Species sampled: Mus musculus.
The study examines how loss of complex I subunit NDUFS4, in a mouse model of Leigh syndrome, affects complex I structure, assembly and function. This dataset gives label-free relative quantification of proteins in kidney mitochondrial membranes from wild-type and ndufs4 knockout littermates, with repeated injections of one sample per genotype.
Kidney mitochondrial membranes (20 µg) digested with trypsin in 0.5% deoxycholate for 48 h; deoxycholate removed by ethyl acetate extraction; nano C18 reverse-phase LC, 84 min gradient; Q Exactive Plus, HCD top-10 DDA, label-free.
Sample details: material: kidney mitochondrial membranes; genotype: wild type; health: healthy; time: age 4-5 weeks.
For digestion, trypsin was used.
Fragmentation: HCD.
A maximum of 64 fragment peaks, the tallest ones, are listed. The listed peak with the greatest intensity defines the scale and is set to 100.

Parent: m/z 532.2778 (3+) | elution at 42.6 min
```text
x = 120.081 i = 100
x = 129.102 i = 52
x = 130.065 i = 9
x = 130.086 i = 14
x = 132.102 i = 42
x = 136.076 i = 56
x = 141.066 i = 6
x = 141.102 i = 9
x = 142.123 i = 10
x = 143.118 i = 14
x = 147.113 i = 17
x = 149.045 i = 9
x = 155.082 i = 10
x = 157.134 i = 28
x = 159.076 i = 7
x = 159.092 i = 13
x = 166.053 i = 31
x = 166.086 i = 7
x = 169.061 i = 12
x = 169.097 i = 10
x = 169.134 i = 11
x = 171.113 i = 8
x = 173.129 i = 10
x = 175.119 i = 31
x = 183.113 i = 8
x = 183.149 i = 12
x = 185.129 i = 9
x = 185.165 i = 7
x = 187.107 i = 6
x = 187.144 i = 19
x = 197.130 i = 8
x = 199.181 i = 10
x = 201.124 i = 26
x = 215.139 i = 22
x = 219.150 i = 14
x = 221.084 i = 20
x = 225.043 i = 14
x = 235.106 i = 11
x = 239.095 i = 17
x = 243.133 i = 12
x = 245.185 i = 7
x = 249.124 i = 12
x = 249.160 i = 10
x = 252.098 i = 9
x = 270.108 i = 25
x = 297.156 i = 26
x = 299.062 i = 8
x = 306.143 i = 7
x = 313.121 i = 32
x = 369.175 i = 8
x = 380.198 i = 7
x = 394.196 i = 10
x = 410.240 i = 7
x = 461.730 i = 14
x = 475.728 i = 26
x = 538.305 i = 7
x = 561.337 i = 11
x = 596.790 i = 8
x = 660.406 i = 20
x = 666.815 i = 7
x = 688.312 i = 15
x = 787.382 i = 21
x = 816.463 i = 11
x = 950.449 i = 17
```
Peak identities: 132.102 [y1], 245.185 [y2], 185.129 [b2], 688.312 [b6], 787.382 [b7], 394.196 [b7++], 950.449 [b8], 475.728 [b8++], 596.790 [b10++], 666.815 [b12-H2O++], 157.134 [a2], 136.076 [imm Y]
Peptide: ALNDHHVYLEGTLL
How sure: 99%
Modifications: none
Formula: C72H111N19O22
Calculated mass: 1593.8151 Da
Precursor mass error: -2.2 ppm
Matched intensity: 23%
Backbone bonds with an ion: 7 of 13
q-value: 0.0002
Observed mass: 1593.812 Da